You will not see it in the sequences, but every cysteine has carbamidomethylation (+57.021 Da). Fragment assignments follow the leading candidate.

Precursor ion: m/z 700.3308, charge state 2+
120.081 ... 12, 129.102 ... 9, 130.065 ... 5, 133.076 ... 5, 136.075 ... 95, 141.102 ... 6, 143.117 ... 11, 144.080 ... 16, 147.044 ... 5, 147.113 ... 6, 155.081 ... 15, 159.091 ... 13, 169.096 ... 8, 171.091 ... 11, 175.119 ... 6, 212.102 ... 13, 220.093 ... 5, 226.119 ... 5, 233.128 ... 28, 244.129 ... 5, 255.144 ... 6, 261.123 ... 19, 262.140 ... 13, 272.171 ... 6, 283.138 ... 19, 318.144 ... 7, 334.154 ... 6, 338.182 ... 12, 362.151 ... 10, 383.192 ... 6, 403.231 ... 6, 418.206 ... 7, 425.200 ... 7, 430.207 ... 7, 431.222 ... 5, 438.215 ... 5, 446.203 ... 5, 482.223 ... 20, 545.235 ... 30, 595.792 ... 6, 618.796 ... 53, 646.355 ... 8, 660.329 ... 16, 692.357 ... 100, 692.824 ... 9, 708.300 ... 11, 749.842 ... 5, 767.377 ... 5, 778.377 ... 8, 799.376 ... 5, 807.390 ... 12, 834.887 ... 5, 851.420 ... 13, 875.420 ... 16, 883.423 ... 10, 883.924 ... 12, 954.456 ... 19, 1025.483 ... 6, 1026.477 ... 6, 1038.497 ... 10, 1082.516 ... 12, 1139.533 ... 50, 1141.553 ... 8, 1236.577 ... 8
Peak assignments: 147.113 = y1 +K, 262.140 = y2 +S[+27.9949], 425.200 = y3 +Y, 482.223 = y4 +G, 692.357 = y6 +PL, 807.390 = y7 +D, 954.456 = y8 +F, 1025.483 = y9 +A, 1082.516 = y10 +G, 1139.533 = y11 +G, 1236.577 = y12 +P, 618.796 = y12^2, 261.123 = b2 +YP, 318.144 = b3 +G, 446.203 = b5 +GA, 708.300 = b7 +FD, 129.102 = y1-18, 244.129 = y2-18, 233.128 = a2, 418.206 = a5, 155.081 = internal PG, 212.102 = internal PGG, 283.138 = internal PGGA, 383.192 = internal DPLG, 430.207 = internal PGGAF, 545.235 = internal PGGAFD, 120.081 = F immonium, 136.075 = Y immonium, 1026.477 = y9 isotope
Rank 1: YPGGAFDPLGYS[+27.9949]K 90%
Mods: formylation on S12
Formula: C66H90N14O20
Error: +1.0 ppm
Share of listed intensity explained: 67%
Source protein: Chlorophyll a-b binding protein 6, chloroplastic (LHCA1, Q01667)
Protein positions: 167-179
Protein's organism: Arabidopsis thaliana
Order not fixed by the main ion series: P8-L9

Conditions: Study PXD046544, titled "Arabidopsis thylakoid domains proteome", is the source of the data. The sample was sourced from Arabidopsis thaliana. Conditions of this sample: strain: Col-0; genotype: wild type; material: thylakoid grana fraction. Protein cleavage by trypsin. The measurements used Q Exactive as the mass spectrometer and HCD for fragmentation.